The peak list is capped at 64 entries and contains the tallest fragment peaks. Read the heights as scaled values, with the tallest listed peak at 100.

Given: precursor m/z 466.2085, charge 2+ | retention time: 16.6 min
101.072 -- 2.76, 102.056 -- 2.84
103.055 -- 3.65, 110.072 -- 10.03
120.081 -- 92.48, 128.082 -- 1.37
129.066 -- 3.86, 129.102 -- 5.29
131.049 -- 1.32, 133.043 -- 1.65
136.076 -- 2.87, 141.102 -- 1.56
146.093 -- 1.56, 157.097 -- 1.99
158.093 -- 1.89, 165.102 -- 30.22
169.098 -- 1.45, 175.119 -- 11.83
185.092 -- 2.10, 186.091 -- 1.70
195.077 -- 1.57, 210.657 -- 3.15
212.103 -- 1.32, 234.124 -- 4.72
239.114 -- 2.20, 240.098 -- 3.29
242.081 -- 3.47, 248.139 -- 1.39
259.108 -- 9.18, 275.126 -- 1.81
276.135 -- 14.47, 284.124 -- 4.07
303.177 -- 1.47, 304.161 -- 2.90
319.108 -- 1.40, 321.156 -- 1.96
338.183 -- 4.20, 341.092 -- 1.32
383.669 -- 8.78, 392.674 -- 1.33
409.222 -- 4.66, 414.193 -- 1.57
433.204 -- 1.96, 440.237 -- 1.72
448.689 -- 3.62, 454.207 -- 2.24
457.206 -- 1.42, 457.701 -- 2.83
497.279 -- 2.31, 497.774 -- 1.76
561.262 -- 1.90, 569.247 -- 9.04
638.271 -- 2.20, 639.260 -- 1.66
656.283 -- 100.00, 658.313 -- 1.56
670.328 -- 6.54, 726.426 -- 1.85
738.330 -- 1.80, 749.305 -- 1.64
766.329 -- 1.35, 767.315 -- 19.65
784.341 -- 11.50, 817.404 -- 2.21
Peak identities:
ion	m/z
imm Q	101.072
imm F	120.081
imm C(cam)	133.043
imm Y	136.076
y1-NH3	158.093
y1	175.119
a2	248.139
b2-NH3	259.108
b2	276.135
internal SC(+57.02)A	319.108
y2-NH3	321.156
y2	338.183
y6-H2O(2+)	383.669
y6(2+)	392.674
y3	409.222
precursor-H2O(2+)	457.206
y4	569.247
y5-H2O	638.271
y5-NH3	639.260
y5	656.283
y6-H2O	766.329
y6-NH3	767.315
y6	784.341
Candidate: FQSC(+57.02)AYR
Reliability: firm
Other contenders: -
Elemental formula: C40H58N12O12S
Calculated monoisotopic mass: 930.4018 Da
Error: +0.7 ppm
Bond coverage: 6 of 6
Organism: Homo sapiens

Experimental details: The sample was sourced from Homo sapiens. Conditions of this sample: strain: U2OS; material: cells; method: Q Exactive HF; fraction: F3. The digesting enzyme was trypsin. Fragmentation = HCD.